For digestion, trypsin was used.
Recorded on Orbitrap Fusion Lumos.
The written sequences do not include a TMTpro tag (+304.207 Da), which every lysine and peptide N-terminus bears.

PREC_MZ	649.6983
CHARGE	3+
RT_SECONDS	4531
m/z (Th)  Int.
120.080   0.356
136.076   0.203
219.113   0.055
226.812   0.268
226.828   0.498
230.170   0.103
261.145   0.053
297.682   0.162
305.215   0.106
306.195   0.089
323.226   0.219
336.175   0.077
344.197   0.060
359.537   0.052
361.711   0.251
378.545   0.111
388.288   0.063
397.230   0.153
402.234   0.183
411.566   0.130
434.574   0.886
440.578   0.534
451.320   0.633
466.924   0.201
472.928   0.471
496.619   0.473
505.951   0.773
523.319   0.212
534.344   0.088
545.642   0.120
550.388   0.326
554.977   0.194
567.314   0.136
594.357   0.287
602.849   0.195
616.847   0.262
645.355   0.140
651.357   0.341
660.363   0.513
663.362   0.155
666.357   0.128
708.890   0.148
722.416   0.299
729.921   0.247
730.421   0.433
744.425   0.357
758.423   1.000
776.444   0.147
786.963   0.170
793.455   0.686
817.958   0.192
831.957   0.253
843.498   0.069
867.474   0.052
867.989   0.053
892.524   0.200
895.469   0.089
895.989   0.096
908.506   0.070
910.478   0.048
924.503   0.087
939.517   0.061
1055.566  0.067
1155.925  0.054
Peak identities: 793.455: b5, 451.320: y1, 120.080: F immonium, 550.388: y2, 722.416: b4, 594.357: b3, 523.319: b2, 892.524: b6, 776.444: y5-NH3, 305.215: whole tag, 908.506: y6, 1055.566: y7
Shortlist:
* FAAQAVFDGGEVK, probability 99%
Precursor mass error: -1.4 ppm
Matched intensity: 22%
Cleavages seen: 8 of 12
Taxon: Bdellovibrio bacteriovorus
Cleavage: one end was not made by the enzyme
Residues whose order the peaks leave open: F1-A2, D8-E11